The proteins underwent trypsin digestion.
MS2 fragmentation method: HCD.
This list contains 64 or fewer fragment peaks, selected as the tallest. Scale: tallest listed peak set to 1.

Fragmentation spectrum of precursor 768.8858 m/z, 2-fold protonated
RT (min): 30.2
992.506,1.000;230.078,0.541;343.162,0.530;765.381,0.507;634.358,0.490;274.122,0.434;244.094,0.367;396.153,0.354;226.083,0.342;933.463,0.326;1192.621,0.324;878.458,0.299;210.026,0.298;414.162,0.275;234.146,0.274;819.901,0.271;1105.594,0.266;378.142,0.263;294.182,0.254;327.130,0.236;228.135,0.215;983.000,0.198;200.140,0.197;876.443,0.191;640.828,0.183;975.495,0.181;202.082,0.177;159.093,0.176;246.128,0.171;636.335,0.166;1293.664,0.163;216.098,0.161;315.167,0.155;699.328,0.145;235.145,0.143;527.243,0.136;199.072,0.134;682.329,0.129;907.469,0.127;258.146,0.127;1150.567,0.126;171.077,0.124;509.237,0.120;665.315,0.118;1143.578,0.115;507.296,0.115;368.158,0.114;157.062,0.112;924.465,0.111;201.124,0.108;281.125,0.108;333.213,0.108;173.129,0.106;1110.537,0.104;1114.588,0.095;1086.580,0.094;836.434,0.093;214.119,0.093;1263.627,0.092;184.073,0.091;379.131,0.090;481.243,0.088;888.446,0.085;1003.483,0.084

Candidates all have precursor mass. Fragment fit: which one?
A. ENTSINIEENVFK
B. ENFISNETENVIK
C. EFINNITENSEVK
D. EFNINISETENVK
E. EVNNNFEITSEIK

The answer is A. Ion matches (b and y): 10 for A, 2 for B, 0 for C, 0 for D and 1 for E.

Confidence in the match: very strong, 99%
Explained peaks: {"y(2)": 294.18, "y(4)": 507.30, "y(5)": 636.34, "y(6)": 765.38, "y(7)": 878.46, "y(8)": 992.51, "y(9)": 1105.59, "y(10)": 1192.62, "y(11)": 1293.66, "b(2)": 244.09, "y(8)-NH3": 975.50, "b(2)-H2O": 226.08, "b(3)-H2O": 327.13, "b(4)-H2O": 414.16, "b(5)-H2O": 527.24, "a(2)": 216.10, "internal-SIN": 315.17, "internal-ENV": 343.16}